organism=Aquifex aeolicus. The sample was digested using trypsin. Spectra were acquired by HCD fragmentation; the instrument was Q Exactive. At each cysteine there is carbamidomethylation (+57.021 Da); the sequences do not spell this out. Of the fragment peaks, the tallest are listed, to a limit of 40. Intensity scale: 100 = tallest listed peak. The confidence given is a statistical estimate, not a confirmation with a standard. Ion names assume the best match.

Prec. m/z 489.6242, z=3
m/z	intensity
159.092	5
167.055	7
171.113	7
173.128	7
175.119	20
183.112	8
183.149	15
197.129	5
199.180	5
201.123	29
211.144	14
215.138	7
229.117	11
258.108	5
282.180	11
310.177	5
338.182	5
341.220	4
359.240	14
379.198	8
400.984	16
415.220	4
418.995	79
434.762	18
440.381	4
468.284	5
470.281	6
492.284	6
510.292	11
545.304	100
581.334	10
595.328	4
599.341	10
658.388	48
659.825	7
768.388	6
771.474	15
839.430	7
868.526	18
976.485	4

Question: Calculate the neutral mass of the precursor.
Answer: 1465.851 Da. Working: subtract the proton mass 1.00728 from the m/z, then multiply by 3.

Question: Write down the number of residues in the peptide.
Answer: 14 residues long.

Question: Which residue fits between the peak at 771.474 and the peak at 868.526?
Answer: The residue mass of proline (P) is 97.053, which matches the gap of 97.052.

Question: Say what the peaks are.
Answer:
m/z 171.113: int IG
m/z 175.119: y1
m/z 183.149: int PL-CO
m/z 201.123: a2
m/z 211.144: int PL
m/z 229.117: b2
m/z 258.108: int GEA
m/z 282.180: int IAP
m/z 310.177: b3-H2O
m/z 359.240: y3
m/z 415.220: b4
m/z 434.762: y8++
m/z 470.281: y9++
m/z 510.292: b5-H2O
m/z 545.304: y5
m/z 581.334: b6-H2O
m/z 599.341: b6
m/z 658.388: y6
m/z 771.474: y7
m/z 868.526: y8

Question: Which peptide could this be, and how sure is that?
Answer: EVVSIAPLIGEAIR (0.99)

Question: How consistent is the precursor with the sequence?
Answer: Theoretical m/z 489.6241; mass error +0.2 ppm.

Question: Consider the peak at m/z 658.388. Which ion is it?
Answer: The peak at m/z 658.388 is the ion y6, which here means the last 6 residues (IGEAIR), charge 1+.

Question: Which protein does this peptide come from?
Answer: Ribose-phosphate pyrophosphokinase (prs, O67556), residues 285 to 298.